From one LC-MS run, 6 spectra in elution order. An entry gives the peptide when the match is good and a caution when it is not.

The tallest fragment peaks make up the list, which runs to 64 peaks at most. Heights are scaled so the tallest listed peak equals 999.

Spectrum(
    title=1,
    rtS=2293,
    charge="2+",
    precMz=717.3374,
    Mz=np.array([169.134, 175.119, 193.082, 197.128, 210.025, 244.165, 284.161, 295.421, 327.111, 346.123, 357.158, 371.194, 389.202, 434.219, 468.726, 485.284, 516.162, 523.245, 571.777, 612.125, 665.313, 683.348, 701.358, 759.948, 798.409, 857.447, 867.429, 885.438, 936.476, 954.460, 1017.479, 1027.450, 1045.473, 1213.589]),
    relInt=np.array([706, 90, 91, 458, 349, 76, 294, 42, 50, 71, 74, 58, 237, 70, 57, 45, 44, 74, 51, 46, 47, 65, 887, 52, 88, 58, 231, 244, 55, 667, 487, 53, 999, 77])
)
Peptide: GTGIRTDPSC[Carbamidomethyl]PVSS
Confidence: firm, 99%
Modified residues: carbamidomethylation on C10 | Mass error: -1.0 ppm | Share of listed intensity explained: 75% | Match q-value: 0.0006 | Neutral mass: 1432.660 Da | Peptide ends: one end was not made by the enzyme
Fragment assignments: int(PV-CO) = 169.134, y2+ = 193.082, int(PV) = 197.128, int(PVS) = 284.161, int(C[Carbamidomethyl]PV) = 357.158, y4-H2O+ = 371.194, y4+ = 389.202, b9-H2O++ = 434.219, b5+ = 485.284, b10++ = 523.245, b7-H2O+ = 683.348, b7+ = 701.358, b8+ = 798.409, a9+ = 857.447, b9-H2O+ = 867.429, b9+ = 885.438, a10+ = 1017.479, b10-H2O+ = 1027.450, b10+ = 1045.473

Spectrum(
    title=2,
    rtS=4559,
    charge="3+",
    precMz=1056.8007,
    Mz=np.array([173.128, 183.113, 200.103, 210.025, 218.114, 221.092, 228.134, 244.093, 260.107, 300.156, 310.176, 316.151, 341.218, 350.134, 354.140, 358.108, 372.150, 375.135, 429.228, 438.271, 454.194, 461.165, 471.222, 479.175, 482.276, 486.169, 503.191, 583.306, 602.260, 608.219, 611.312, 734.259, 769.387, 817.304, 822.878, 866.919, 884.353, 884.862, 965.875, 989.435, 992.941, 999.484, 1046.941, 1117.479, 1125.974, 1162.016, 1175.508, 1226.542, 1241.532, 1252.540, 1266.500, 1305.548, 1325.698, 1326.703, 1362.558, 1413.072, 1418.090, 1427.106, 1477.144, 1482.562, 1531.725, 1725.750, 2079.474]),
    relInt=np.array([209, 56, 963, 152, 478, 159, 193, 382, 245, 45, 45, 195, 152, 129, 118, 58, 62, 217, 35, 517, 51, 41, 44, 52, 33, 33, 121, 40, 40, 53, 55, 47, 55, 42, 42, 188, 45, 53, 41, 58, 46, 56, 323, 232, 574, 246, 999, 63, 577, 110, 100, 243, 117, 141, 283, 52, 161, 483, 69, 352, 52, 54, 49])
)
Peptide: YGEEEGSTFHETDERPIDSAVMQDQVQA
Confidence: good, 90%
Modified residues: none | Mass error: +5.6 ppm | Share of listed intensity explained: 51% | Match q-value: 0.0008 | Neutral mass: 3167.380 Da | Peptide ends: one end was not made by the enzyme
Fragment assignments: y2-H2O+ = 200.103, y2+ = 218.114, b2+ = 221.092, y3-NH3+ = 300.156, int(IDS) = 316.151, b3+ = 350.134, int(QDQ) = 372.150, int(MQD) = 375.135, b4-H2O+ = 461.165, int(QDQV) = 471.222, b4+ = 479.175, int(MQDQ) = 503.191, int(PIDSAV) = 583.306, b5+ = 608.219, b7-H2O+ = 734.259, b15++ = 884.353, b15++ 13C = 884.862, b17++ = 989.435, b18++ = 1046.941, b20++ = 1125.974, b21++ = 1175.508, b11+ = 1266.500, b24++ = 1362.558, b25-NH3++ = 1418.090, b13+ = 1482.562

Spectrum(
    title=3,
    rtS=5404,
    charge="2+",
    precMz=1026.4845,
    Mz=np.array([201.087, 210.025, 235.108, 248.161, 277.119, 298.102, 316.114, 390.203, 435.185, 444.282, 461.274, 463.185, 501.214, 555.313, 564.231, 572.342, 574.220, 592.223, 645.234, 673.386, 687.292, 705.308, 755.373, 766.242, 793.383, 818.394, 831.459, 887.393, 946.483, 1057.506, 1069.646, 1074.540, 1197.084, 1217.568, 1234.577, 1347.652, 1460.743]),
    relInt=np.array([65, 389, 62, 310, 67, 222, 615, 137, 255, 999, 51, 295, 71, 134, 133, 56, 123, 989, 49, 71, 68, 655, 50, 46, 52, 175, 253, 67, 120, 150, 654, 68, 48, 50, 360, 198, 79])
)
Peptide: [Delta:H(2)C(2)]-SSDFELLC[Carbamidomethyl]QDGTTQPVTK
Confidence: good, 85%
Modified residues: an acetaldehyde adduct on the N-terminus and carbamidomethylation on C8 | Mass error: +1.3 ppm | Share of listed intensity explained: 81% | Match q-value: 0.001 | Neutral mass: 2050.954 Da
Fragment assignments: b2+ = 201.087, y2+ = 248.161, int(FE) = 277.119, b3-H2O+ = 298.102, b3+ = 316.114, int(FEL) = 390.203, a4+ = 435.185, y4+ = 444.282, b4+ = 463.185, y5-NH3+ = 555.313, a5+ = 564.231, y5+ = 572.342, b5-H2O+ = 574.220, b5+ = 592.223, y6+ = 673.386, b6-H2O+ = 687.292, b6+ = 705.308, b7+ = 818.394, y8+ = 831.459, y9+ = 946.483, y10-NH3+ = 1057.506, y10+ = 1074.540, y11+ = 1234.577, y12+ = 1347.652, y13+ = 1460.743

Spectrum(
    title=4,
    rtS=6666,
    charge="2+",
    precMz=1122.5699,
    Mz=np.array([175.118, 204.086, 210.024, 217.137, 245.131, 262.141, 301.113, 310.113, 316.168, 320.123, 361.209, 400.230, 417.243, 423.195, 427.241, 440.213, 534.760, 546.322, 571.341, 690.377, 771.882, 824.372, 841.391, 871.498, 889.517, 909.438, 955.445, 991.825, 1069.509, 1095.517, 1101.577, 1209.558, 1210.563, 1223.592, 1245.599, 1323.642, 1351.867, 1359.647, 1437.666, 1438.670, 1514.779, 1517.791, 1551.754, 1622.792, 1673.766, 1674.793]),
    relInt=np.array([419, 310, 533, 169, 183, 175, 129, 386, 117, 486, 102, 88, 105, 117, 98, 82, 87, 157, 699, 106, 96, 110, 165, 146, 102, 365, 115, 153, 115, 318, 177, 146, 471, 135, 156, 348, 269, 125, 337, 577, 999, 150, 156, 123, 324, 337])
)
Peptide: [Carbamyl]-QVRPMADNLQAQFMPLVDK
Confidence: speculative, 35%
Neutral mass: 2243.125 Da
Fragment assignments: y2+ = 262.141, int(ADN) = 301.113, y3+ = 361.209, b3+ = 427.241, b9++ = 534.760, y5+ = 571.341, b13++ = 771.882, b7-NH3+ = 824.372, b7+ = 841.391, y16++ = 909.438, b8+ = 955.445, b14+ = 1673.766

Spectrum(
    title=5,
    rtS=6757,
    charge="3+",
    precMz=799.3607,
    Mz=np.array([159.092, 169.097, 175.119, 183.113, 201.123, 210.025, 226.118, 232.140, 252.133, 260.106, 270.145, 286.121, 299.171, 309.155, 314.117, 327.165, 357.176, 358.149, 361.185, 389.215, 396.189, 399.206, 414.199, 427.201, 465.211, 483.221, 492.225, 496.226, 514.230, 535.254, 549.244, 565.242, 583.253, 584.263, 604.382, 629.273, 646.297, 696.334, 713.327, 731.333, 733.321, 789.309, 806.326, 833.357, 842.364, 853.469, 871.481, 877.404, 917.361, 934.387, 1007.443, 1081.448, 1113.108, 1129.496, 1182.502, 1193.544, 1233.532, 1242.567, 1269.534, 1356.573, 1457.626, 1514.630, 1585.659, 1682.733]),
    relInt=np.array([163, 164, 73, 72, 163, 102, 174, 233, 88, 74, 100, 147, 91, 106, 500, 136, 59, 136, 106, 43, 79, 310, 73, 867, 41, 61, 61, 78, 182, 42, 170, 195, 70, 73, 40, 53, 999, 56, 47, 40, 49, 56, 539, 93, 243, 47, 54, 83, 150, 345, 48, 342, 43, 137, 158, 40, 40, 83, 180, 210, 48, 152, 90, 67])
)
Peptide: C[Pyro-carbamidomethyl]AVISSIPAGTSSTFQC[Carbamidomethyl]PGMEGR
Confidence: fair, 70%
Neutral mass: 2395.060 Da
Fragment assignments: int(PA) = 169.097, y1+ = 175.119, int(IS-H2O) = 183.113, int(IS) = 201.123, int(PAG) = 226.118, y2+ = 232.140, a3+ = 286.121, b3+ = 314.117, int(PAGT) = 327.165, y3+ = 361.185, a4+ = 399.206, int(PAGTS) = 414.199, b4+ = 427.201, y4+ = 492.225, b5-H2O+ = 496.226, b5+ = 514.230, y5+ = 549.244, b6-H2O+ = 583.253, y6-NH3+ = 629.273, y6+ = 646.297, b7-H2O+ = 696.334, y7-NH3+ = 789.309, y7+ = 806.326, y16-NH3++ = 833.357, y8-NH3+ = 917.361, y8+ = 934.387, y9+ = 1081.448, y10+ = 1182.502, y11+ = 1269.534, y12+ = 1356.573, y13+ = 1457.626, y14+ = 1514.630, y15+ = 1585.659, y16+ = 1682.733

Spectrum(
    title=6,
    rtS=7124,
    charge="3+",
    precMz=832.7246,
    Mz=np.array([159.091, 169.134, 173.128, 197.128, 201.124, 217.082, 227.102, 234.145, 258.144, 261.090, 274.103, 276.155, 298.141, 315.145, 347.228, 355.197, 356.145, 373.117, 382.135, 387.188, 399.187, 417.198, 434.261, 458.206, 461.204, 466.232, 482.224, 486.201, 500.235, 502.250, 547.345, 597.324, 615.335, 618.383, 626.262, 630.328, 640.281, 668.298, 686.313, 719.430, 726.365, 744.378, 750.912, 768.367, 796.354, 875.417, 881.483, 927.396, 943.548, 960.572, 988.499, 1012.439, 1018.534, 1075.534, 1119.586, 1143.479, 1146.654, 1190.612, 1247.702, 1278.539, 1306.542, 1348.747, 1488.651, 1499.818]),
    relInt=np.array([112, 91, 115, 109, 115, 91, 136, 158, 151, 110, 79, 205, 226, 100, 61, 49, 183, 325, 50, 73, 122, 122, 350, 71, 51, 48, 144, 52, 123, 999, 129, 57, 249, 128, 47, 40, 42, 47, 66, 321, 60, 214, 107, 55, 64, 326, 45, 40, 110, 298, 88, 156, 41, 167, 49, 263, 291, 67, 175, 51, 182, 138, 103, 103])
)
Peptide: SEGLMLHEDMYLSLMELPEEK as its M+2 isotope
Confidence: firm, 99%
Modified residues: none | Share of listed intensity explained: 43% | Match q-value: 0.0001 | Neutral mass: 2495.152 Da (M+2 peak)
Fragment assignments: b2+ = 217.082, y2-H2O+ = 258.144, b3+ = 274.103, y2+ = 276.155, int(PEE) = 356.145, int(HED) = 382.135, b4+ = 387.188, int(SLME) = 461.204, y4+ = 502.250, y5-H2O+ = 597.324, y5+ = 615.335, y6-H2O+ = 726.365, y6+ = 744.378, b7+ = 768.367, y7+ = 875.417, y8+ = 988.499, b9+ = 1012.439, y9+ = 1075.534, b10+ = 1143.479, b11+ = 1306.542, b13-H2O+ = 1488.651

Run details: Sample: Salmo salar. Experimental condition: material: blood plasma. Digest: trypsin. Measurements were performed with Q Exactive as the instrument.